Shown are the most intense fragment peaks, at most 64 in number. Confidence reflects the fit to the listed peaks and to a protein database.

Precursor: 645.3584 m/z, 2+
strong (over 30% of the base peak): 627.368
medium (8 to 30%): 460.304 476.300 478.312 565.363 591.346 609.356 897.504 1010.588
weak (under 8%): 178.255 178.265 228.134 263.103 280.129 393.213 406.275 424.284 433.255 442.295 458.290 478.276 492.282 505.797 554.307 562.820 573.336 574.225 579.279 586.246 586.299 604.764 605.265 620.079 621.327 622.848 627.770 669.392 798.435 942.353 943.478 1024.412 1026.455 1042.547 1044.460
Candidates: {"AELKNLEVLNF": "99%"}
Modified residues: none
Chemical formula: C59H96N14O18
Theoretical neutral mass: 1288.7027 Da
Explained intensity: 16%
Protein: Ras suppressor protein 1 (RSU1, Q15404)
Protein positions: 60-70
Precursor neutral mass: 1288.702 Da
Order taken from the database: A1-L6
Matched peaks: 280.129 y2, 393.213 y3, 492.282 y4, 621.327 y5, 669.392 b6, 798.435 b7, 897.504 b8, 1010.588 b9, 505.797 b9^2+, 562.820 b10^2+, 263.103 y2-NH3, 554.307 b10-NH3^2+

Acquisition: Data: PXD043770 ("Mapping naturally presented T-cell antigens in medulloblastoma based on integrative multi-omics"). Sample origin: Homo sapiens. Recorded for this sample: material: brain tumor tissue; clinical group: medulloblastoma; extract: HLA class I immunoprecipitation (W6/32). The spectra come from peptides that were not subjected to protease digestion. Acquisition: CID on Orbitrap Fusion Lumos.